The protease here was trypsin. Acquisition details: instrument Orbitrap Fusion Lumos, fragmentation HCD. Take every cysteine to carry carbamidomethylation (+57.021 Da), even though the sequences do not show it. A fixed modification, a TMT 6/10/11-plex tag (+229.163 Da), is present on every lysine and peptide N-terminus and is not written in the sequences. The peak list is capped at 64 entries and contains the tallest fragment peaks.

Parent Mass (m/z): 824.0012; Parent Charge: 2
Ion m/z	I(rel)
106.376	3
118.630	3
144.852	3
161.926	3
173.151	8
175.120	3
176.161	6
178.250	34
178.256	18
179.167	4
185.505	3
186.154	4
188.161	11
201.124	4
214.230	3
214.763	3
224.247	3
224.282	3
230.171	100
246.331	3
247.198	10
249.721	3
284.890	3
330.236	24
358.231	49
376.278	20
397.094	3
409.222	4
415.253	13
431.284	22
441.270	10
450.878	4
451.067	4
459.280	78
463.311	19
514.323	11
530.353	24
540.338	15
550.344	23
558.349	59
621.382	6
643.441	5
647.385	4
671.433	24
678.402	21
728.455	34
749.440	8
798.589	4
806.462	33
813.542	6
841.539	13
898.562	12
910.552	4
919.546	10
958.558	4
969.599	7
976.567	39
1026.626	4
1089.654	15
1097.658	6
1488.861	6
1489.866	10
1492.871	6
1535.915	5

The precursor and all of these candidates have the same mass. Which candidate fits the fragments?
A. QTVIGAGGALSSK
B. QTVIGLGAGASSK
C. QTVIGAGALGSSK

B
Matched b and y ions by option: 12 for A, 20 for B and 12 for C.

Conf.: near certain, 99%
Labelled peaks:
internal-TV: 201.124
intact tag: 230.171
a1+: 330.236
b1+: 358.231
y1+: 376.278
a2+: 431.284
b2-H2O+: 441.270
b2+: 459.280
y2+: 463.311
a3+: 530.353
b3-H2O+: 540.338
y3+: 550.344
b3+: 558.349
y4+: 621.382
a4+: 643.441
b4+: 671.433
y5+: 678.402
b5+: 728.455
y6+: 749.440
y7+: 806.462
a6+: 813.542
b6+: 841.539
b7+: 898.562
y8+: 919.546
y9-H2O+: 958.558
b8+: 969.599
y9+: 976.567
b9+: 1026.626
y10+: 1089.654
b10+: 1097.658